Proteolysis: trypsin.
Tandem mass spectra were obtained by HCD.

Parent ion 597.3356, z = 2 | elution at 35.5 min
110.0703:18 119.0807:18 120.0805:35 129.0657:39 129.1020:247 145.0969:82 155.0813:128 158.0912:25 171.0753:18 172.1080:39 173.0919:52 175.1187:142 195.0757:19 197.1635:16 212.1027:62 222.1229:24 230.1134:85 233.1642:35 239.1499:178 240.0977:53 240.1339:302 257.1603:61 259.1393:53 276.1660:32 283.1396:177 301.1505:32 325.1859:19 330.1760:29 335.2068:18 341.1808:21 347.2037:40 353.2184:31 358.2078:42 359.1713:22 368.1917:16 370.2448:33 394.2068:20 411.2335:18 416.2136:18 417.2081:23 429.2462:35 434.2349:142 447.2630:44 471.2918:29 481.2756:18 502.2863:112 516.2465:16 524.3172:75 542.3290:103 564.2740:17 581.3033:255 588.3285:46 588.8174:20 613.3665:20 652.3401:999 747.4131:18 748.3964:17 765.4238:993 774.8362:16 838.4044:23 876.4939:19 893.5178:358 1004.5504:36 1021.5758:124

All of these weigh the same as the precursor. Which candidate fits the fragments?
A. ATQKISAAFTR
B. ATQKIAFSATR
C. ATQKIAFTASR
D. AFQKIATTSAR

B - ATQKIAFSATR. b and y ions matched in the spectrum: 11 for A, 15 for B, 13 for C and 2 for D.

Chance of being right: 99%
Interpreted peaks:
m/z 120.0805: F immonium
m/z 145.0969: a2
m/z 155.0813: b2-H2O
m/z 158.0912: y1-NH3
m/z 173.0919: b2
m/z 175.1187: y1
m/z 212.1027: int. TQ-H2O
m/z 230.1134: int. TQ
m/z 257.1603: int. QK
m/z 259.1393: y2-NH3
m/z 276.1660: y2
m/z 283.1396: b3-H2O
m/z 301.1505: b3
m/z 330.1760: y3-NH3
m/z 347.2037: y3
m/z 358.2078: int. TQK
m/z 370.2448: int. QKI
m/z 411.2335: b4-H2O
m/z 417.2081: y4-NH3
m/z 429.2462: b4
m/z 434.2349: y4
m/z 447.2630: y8^2+
m/z 471.2918: int. TQKI
m/z 502.2863: y9-H2O^2+
m/z 524.3172: b5-H2O
m/z 542.3290: b5
m/z 564.2740: y5-NH3
m/z 581.3033: y5
m/z 588.3285: precursor-H2O^2+
m/z 588.8174: precursor-NH3^2+
m/z 613.3665: b6
m/z 652.3401: y6
m/z 747.4131: y7-H2O
m/z 748.3964: y7-NH3
m/z 765.4238: y7
m/z 876.4939: y8-NH3
m/z 893.5178: y8
m/z 1004.5504: y9-NH3
m/z 1021.5758: y9